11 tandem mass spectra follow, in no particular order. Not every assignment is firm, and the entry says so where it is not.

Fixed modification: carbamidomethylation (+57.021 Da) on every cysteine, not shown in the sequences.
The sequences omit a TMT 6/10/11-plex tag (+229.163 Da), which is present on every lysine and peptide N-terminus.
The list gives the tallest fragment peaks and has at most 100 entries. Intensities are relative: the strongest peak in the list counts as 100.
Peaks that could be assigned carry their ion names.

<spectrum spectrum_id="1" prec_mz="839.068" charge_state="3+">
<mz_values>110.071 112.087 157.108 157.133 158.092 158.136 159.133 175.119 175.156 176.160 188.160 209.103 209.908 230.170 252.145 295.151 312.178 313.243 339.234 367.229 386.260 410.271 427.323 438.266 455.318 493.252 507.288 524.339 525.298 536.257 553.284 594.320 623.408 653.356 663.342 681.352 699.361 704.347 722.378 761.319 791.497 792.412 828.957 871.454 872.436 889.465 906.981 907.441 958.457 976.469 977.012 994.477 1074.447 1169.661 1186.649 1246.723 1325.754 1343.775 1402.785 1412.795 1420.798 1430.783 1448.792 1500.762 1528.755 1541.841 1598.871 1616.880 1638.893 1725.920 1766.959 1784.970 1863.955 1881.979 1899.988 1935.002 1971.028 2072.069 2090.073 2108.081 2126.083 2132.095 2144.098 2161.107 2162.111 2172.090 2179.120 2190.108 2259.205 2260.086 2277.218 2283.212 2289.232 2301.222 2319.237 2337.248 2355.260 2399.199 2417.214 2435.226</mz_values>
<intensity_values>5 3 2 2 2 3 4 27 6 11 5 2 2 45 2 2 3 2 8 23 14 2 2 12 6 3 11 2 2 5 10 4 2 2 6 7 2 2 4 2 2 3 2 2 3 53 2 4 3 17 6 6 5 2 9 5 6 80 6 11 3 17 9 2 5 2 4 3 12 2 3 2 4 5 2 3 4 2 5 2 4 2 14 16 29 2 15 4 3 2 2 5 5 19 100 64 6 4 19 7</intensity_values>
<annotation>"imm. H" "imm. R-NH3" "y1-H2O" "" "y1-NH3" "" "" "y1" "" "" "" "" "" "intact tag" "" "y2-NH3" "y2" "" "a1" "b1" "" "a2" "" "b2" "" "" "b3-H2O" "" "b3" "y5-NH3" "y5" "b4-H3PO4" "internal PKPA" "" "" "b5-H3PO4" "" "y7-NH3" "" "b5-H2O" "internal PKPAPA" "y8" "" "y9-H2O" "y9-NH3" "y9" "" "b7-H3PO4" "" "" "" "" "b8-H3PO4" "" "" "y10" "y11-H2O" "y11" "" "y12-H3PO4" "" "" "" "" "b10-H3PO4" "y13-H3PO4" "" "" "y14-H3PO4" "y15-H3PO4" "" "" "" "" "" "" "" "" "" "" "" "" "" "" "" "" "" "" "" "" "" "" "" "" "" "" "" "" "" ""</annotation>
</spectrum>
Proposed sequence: HASS[Phospho]SPES[Phospho]PKPAPAPGSHR (weak) or HAS[Phospho]SSPES[Phospho]PKPAPAPGSHR (very weak) or HASSS[Phospho]PES[Phospho]PKPAPAPGSHR (very weak)

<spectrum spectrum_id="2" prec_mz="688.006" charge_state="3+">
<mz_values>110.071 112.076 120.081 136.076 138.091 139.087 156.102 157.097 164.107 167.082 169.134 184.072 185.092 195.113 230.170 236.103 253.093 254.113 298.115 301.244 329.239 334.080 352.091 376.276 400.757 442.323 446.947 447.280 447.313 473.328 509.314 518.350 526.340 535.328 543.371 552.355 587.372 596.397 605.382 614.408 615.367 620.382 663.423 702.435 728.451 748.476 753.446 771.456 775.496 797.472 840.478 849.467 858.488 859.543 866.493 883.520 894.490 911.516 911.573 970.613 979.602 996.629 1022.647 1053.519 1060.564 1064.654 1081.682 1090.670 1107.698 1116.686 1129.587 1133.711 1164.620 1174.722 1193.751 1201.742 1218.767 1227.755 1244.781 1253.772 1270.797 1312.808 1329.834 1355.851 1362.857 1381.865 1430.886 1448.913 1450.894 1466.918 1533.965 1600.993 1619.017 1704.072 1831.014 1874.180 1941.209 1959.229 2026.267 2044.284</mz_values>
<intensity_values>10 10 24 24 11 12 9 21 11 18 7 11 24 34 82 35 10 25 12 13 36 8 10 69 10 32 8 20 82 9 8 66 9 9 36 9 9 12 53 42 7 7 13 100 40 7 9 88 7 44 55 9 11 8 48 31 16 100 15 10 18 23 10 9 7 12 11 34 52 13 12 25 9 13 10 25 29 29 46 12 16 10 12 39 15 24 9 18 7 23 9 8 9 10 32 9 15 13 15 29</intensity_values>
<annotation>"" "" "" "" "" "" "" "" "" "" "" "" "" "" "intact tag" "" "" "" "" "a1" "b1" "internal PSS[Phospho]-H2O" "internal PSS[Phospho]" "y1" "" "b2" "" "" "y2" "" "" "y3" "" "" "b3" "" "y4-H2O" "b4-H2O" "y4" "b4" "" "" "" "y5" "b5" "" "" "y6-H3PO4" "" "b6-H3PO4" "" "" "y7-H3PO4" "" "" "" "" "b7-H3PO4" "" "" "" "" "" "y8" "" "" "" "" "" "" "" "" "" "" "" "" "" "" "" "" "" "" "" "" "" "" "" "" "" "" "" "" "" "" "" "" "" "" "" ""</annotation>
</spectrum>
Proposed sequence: VLTANS[Phospho]NPSS[Phospho]PSAAK (strong) or VLTANS[Phospho]NPS[Phospho]SPSAAK (very weak)
Molecular formula: C76[13C]8H144N20[15N]2O33P2 | Order not shown by the fragments: S6-N7, P8-S10

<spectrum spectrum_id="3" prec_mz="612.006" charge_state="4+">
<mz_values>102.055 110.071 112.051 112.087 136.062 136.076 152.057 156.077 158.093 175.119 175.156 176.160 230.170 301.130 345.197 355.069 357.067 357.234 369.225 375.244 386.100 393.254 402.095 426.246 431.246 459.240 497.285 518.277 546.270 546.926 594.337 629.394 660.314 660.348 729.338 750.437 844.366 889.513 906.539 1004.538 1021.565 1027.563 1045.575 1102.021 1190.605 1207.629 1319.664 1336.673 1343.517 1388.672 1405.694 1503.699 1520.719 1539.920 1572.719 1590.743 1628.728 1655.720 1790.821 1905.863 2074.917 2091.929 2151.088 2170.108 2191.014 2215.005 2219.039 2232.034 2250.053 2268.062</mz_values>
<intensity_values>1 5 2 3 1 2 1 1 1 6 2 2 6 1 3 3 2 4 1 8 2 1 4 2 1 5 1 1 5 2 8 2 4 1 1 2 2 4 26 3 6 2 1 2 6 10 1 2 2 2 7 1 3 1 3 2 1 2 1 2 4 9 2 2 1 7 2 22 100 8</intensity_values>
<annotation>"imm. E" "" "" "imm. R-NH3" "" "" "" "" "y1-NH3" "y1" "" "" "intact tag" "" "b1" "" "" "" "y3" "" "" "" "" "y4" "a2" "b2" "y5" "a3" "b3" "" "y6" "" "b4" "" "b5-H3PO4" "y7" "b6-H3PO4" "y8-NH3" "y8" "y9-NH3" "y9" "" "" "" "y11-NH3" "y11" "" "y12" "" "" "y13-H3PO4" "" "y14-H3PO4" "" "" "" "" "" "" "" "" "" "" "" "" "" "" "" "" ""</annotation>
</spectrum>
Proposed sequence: DNSNS[Phospho]DS[Phospho]EGEDRRPAGPPR (very strong)
Molecular formula: C87[13C]4H148N31[15N]O43P2 | Order not shown by the fragments: S5-S7, G9-E10

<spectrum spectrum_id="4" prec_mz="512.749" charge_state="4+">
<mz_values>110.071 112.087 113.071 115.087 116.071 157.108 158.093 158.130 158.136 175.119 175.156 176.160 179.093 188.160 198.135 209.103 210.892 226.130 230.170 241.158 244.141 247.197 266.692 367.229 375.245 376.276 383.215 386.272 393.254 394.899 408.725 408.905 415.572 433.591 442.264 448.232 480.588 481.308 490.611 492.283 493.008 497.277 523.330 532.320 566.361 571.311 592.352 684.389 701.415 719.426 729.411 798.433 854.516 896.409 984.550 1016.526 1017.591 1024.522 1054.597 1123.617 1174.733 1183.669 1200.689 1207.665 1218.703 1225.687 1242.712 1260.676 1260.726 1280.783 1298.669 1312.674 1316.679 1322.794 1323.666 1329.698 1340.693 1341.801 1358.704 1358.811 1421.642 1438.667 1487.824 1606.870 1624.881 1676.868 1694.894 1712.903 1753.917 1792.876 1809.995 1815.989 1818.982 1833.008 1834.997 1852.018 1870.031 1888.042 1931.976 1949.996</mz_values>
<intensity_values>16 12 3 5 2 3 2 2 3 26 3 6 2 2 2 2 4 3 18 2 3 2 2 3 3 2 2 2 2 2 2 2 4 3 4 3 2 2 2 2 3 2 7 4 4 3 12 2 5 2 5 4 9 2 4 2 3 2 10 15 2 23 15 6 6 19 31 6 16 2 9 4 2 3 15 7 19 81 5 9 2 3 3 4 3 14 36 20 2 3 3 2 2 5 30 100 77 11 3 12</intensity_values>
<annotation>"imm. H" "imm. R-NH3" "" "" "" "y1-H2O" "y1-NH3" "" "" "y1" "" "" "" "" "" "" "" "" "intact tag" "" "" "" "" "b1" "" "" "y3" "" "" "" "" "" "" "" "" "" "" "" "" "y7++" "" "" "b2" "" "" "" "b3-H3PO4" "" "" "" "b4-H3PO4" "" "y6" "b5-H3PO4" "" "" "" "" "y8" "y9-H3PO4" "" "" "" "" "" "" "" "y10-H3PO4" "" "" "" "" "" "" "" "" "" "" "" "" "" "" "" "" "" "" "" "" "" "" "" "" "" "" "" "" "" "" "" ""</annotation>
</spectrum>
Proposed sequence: HRS[Phospho]HS[Phospho]AEGGKHAR (strong)
Molecular formula: C73[13C]8H134N28[15N]2O28P2 | Order not shown by the fragments: S3-S5, G8-K10, H11-A12

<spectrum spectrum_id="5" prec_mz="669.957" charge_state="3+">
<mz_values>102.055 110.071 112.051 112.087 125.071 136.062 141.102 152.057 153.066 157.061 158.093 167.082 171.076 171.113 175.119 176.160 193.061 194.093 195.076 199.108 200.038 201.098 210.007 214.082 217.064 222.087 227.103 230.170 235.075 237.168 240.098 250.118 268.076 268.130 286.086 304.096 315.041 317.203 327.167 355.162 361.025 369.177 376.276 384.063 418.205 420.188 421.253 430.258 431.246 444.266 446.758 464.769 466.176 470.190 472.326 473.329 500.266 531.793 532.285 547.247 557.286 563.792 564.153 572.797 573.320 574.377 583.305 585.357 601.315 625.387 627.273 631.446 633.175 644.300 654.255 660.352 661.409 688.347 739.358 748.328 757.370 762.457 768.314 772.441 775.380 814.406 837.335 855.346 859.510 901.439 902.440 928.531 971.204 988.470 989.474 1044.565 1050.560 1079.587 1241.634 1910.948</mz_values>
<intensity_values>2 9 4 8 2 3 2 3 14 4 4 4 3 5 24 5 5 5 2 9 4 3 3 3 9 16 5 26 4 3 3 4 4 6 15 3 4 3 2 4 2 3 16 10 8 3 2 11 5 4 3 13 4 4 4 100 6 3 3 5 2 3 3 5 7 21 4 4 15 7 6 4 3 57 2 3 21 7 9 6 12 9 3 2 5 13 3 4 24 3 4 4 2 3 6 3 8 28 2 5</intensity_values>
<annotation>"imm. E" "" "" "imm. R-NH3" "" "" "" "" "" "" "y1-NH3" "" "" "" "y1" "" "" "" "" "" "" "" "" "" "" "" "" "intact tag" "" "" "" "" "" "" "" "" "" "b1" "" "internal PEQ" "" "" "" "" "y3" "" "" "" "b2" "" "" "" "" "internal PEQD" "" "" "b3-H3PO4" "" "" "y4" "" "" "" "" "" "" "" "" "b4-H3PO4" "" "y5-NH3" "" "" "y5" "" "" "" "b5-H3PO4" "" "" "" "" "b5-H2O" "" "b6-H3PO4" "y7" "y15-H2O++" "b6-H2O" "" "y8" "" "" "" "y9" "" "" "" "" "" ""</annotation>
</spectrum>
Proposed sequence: SNS[Phospho]TSSM[Oxidation]SSGLPEQDR (moderate) or SNST[Phospho]SSM[Oxidation]SSGLPEQDR (very weak) or SNSTS[Phospho]SM[Oxidation]SSGLPEQDR (very weak)

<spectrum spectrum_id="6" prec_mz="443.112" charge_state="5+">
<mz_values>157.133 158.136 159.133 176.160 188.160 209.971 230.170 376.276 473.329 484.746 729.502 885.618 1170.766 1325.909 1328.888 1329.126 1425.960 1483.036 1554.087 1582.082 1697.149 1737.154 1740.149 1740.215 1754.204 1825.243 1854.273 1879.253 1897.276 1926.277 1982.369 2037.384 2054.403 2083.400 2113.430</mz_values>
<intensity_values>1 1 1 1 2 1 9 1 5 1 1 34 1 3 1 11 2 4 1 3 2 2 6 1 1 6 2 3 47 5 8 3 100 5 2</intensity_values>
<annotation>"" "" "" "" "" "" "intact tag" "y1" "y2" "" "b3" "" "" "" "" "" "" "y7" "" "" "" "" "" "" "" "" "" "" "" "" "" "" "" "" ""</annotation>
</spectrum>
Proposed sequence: AAKPKVVKPK (strong)
Molecular formula: C90[13C]20H192N19[15N]5O21 | Order not shown by the fragments: A1-K3, P4-K8

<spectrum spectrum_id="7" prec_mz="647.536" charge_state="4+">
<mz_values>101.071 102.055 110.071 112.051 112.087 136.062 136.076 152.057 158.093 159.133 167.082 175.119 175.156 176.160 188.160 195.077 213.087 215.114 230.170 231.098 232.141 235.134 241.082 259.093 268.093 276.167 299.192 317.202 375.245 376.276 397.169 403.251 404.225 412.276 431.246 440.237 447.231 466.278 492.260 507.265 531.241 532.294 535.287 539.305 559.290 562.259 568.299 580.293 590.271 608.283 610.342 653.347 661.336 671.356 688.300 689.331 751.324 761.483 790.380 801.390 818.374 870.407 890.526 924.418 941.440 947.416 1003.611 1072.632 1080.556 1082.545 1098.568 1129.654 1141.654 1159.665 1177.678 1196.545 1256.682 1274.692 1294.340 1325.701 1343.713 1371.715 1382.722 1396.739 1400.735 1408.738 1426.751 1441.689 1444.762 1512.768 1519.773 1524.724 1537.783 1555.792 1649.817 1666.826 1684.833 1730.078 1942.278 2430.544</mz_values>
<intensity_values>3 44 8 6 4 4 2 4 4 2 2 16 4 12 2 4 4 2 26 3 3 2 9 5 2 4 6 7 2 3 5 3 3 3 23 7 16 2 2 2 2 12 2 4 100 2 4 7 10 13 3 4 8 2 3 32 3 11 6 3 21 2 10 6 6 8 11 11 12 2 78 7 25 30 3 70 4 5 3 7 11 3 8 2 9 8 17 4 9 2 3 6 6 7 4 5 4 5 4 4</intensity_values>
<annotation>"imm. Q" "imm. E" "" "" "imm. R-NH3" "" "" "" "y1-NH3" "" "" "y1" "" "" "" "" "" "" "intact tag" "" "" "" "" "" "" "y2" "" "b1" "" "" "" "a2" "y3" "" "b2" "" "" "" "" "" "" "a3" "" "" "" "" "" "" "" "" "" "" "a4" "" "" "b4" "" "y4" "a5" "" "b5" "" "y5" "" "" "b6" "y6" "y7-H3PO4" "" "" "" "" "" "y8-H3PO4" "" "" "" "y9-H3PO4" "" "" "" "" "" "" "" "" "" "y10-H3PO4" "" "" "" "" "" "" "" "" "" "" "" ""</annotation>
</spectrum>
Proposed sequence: SNEEEETS[Phospho]DSS[Phospho]LEKQTR (moderate) or SNEEEETS[Phospho]DS[Phospho]SLEKQTR (very weak) or SNEEEET[Phospho]SDSS[Phospho]LEKQTR (very weak)

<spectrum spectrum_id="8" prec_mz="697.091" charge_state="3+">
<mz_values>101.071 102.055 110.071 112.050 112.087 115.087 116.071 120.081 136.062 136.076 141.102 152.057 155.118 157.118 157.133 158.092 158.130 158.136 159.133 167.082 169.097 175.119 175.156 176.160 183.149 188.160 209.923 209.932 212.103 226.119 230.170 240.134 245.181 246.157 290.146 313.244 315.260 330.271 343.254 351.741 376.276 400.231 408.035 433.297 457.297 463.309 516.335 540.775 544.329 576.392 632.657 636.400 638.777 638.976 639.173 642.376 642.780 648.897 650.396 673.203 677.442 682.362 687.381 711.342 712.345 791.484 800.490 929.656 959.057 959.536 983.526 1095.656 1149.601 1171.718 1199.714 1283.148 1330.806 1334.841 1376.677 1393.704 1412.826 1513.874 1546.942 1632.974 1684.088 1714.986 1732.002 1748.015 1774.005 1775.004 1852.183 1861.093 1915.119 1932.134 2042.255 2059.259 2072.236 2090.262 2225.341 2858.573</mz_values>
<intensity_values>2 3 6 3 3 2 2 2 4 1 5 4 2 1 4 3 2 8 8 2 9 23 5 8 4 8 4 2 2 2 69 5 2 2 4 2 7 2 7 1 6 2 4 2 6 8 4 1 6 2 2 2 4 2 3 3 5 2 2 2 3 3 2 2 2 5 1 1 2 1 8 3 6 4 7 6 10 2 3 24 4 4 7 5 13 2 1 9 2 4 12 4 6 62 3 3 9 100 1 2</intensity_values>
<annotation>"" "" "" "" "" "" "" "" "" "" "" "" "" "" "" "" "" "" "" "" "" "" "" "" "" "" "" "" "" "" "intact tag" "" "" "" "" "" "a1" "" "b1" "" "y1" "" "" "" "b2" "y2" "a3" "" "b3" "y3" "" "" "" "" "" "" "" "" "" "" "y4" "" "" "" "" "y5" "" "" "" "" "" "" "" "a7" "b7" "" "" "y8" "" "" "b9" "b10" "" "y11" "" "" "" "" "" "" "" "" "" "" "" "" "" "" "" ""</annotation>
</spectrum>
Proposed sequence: INSPNSKVNTLSK (strong)
Molecular formula: C83[13C]12H164N21[15N]3O27 | Order not shown by the fragments: P4-N5, S6-K7

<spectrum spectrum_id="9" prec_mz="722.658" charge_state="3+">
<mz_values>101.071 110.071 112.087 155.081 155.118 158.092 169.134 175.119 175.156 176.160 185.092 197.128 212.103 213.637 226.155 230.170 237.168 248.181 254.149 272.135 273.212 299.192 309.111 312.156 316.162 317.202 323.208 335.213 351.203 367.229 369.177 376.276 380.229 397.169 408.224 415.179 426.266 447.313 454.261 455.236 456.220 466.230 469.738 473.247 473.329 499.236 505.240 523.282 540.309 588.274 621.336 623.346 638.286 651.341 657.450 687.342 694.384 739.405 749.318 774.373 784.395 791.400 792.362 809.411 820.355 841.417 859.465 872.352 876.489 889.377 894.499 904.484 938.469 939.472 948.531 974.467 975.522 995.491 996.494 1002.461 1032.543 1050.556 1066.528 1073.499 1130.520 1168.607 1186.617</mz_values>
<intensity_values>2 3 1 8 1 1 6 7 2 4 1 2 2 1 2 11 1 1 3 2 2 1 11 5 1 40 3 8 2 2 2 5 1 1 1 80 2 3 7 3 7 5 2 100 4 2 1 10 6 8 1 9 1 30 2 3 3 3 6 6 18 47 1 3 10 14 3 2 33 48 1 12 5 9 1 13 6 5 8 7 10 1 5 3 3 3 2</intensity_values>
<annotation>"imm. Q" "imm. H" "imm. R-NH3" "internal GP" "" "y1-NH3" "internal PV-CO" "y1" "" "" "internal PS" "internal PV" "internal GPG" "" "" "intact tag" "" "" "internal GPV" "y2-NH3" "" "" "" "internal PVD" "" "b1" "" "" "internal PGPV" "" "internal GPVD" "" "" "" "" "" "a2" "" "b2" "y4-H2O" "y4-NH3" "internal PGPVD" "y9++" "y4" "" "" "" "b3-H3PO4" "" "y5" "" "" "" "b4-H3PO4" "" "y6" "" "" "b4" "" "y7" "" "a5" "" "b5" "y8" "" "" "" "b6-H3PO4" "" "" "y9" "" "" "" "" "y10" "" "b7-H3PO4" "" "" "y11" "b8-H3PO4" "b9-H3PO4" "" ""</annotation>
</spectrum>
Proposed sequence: SHS[Phospho]QAS[Phospho]LAGPGPVDPSNR (very strong)
Molecular formula: C81[13C]4H139N26[15N]O35P2 | Order not shown by the fragments: S3-Q4, S6-L7, P15-N17

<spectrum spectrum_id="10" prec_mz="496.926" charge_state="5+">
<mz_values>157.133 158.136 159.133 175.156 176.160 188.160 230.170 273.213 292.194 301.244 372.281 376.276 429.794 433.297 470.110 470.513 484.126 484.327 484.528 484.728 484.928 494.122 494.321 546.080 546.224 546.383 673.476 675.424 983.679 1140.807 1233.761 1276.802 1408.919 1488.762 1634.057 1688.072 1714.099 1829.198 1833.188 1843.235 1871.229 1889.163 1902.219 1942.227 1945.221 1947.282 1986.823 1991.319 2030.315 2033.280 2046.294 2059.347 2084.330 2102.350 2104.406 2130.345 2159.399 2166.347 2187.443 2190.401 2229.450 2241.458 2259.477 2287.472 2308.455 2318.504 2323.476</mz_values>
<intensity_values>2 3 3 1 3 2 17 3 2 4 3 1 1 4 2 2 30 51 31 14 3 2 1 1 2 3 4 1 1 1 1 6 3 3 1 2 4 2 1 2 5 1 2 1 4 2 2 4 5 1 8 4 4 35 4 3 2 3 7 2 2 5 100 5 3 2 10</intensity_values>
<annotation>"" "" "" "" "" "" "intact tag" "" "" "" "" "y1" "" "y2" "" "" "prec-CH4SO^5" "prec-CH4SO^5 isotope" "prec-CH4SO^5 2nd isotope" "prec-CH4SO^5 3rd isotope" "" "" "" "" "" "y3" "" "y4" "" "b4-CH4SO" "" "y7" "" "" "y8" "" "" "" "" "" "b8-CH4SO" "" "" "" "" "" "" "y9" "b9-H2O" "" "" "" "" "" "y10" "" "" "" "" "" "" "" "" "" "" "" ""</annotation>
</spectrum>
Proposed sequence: M[Oxidation]LKKPKFELGK (strong)
Molecular formula: C102[13C]20H207N20[15N]5O25S | Order not shown by the fragments: P5-F7

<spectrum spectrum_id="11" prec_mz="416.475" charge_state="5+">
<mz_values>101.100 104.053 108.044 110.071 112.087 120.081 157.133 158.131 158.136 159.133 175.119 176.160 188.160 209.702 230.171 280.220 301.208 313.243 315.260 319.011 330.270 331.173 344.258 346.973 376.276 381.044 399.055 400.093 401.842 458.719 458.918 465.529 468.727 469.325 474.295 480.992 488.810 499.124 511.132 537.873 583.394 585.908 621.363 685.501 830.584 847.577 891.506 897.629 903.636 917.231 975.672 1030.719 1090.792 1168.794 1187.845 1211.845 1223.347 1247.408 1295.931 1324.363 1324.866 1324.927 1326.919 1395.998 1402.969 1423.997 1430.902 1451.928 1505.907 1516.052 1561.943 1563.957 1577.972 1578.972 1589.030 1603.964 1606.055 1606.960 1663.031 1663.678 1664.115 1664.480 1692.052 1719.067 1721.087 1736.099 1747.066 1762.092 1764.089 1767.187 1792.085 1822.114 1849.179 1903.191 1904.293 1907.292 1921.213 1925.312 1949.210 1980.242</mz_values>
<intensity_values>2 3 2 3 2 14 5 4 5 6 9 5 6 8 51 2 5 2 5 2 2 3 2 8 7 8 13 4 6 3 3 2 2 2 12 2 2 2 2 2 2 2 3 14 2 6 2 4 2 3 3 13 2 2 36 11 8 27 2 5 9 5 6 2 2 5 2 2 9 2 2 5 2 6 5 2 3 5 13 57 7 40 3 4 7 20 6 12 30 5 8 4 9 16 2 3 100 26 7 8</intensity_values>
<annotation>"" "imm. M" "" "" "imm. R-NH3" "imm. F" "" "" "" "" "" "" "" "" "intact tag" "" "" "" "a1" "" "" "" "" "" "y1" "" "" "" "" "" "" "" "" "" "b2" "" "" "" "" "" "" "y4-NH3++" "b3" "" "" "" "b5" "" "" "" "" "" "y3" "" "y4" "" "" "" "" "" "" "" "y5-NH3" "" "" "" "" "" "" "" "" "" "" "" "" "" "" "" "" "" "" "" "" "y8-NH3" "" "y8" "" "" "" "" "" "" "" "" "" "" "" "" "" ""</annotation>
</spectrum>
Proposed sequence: IMFNRPKKK (strong)
Molecular formula: C85[13C]16H172N20[15N]4O19S | Order not shown by the fragments: N4-R5

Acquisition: Taxon: Homo sapiens. Proteins were subjected to digestion with trypsin. MS instrument: Q Exactive HF-X. Fragment m/z values are singly charged equivalents where a charge could be assigned, and as recorded otherwise.